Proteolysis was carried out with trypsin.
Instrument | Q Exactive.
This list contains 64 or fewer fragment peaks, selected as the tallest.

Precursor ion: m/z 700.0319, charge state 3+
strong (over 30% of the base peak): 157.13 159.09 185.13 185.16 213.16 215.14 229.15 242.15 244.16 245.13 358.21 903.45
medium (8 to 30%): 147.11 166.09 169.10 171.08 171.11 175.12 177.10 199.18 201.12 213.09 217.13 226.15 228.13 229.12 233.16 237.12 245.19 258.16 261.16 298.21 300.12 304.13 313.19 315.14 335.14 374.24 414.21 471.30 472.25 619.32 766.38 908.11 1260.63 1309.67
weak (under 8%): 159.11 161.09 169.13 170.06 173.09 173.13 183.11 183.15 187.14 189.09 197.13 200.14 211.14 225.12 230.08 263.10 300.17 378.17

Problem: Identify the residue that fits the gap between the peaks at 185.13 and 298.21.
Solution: The match is leucine or isoleucine (L/I): gap 113.08, residue mass 113.08.

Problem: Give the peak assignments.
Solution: y1 +K 147.11; y2 +P 244.16; y3 +N 358.21; y5 +GG 472.25; y6 +F 619.32; y7 +F 766.38; y8 +H 903.45; b2 +LA 185.13; b3 +L 298.21; y2-H2O 226.15; a2 157.13; ALQ internal 313.19; QWV internal 414.21; imm. W 159.09

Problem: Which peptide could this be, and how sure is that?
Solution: LALQWVQENIHFFGGNPK
Reliability: secure, 99%

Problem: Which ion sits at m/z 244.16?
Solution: The signal at m/z 244.16 corresponds to y2, namely the last 2 residues (PK), charge 1+.